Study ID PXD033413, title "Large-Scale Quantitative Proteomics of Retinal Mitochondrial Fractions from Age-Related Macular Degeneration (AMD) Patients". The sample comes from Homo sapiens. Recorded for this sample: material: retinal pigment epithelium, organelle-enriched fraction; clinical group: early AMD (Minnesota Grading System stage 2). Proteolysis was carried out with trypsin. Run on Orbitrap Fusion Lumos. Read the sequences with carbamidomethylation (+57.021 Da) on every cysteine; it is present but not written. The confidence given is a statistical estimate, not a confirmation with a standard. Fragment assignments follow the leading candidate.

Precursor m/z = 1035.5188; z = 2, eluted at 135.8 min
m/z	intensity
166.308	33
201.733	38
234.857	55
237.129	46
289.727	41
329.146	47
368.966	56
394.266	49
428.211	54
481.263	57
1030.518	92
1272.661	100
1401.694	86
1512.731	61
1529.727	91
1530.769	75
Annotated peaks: 1030.518 is y8 | 1272.661 is y10 +EI | 1401.694 is y11 +E | 1529.727 is y12 +Q | 428.211 is b4 | 1512.731 is y12-NH3 | 329.146 is int. AQE
Candidate: VAQEIQEEIDELLQEQR
Confidence: high, 90%
Next best: none
Modifications: none
Elemental formula: C87H144N24O34
Theoretical neutral mass: 2069.0277 Da
Cleavages seen: 5 of 16
Measured neutral mass: 2069.023 Da
Termini: one end was not made by the enzyme